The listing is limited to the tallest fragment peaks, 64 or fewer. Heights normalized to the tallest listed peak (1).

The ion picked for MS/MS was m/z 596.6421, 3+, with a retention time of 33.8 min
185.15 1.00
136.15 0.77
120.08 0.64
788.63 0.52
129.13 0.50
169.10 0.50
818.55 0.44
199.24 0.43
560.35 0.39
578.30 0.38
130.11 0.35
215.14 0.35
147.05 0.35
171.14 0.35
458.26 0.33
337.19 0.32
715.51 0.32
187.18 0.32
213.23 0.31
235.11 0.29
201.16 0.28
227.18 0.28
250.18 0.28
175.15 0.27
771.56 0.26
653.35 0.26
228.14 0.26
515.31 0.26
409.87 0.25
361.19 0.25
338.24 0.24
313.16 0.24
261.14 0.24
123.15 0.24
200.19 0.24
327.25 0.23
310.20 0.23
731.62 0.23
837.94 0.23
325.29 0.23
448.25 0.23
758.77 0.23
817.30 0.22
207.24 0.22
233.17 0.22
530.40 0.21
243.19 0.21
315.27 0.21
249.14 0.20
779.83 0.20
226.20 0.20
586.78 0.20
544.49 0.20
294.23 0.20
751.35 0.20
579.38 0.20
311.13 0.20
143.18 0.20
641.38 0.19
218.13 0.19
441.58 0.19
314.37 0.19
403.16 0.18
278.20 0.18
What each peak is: 147.05: y1; 310.20: y2; 788.63: y12 2+; 837.94: y13 2+; 213.23: b2; 327.25: b3; 653.35: b5; 129.13: y1-H2O; 185.15: a2; 120.08: imm(F); 136.15: imm(Y)
Call: IVNYYNHQLVSFYK [0.99]
Elemental formula: C86H122N20O22
Theoretical neutral mass: 1786.9043 Da
Matched intensity: 27%
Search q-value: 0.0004
From protein: Adenylosuccinate synthetase (purA, P57629)
Measured neutral mass: 1786.904 Da

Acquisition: Species: Buchnera aphidicola str. APS (Acyrthosiphon pisum). Tests a procedure to isolate flagellum basal body complexes from the membrane of the aphid endosymbiont Buchnera aphidicola. Samples were taken at five successive purification steps (lysate, pH 10, first spin, third spin, final pellet) and analysed by proteomics to follow the enrichment of flagellum-related proteins. Sample conditions: strain: APS (symbiont of Acyrthosiphon pisum); material: Buchnera cells isolated from pea aphids; host: Acyrthosiphon pisum line LSR1, 4th instar. The peptides result from digestion with trypsin. The peptides were measured on Orbitrap Fusion. Fragment tolerance: 0.5 m/z.